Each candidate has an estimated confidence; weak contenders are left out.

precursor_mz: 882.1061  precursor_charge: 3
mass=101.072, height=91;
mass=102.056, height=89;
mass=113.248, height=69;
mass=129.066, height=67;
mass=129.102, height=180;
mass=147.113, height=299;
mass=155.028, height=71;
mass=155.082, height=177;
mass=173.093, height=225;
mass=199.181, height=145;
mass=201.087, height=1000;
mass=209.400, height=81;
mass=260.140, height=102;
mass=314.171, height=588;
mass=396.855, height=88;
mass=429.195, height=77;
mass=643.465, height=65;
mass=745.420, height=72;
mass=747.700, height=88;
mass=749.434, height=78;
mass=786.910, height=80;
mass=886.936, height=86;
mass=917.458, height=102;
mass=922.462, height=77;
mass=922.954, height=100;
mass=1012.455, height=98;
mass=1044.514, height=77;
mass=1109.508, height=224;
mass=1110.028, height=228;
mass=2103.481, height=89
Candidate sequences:
1. AELLDQMAAEGIEVEKGDLAEDAVK (good)
Modified residues: none; Formula: C112H186N28O43S; Error: +0.6 ppm; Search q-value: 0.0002; Organism: Bacillus subtilis; Precursor neutral mass: 2643.296 Da
Annotated peaks:
  101.072 imm. Q
  102.056 imm. E
  129.102 y1-H2O
  147.113 y1
  173.093 a2
  201.087 b2
  314.171 b3
  429.195 EGIE internal
  786.910 y15++
  917.458 y9
  922.462 y18++

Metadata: Sampled organism(s): Bacillus subtilis subsp. subtilis str. 168. Conditions of this sample: strain: 168. The protein sample was treated with trypsin for digestion. The spectra were recorded on Q Exactive.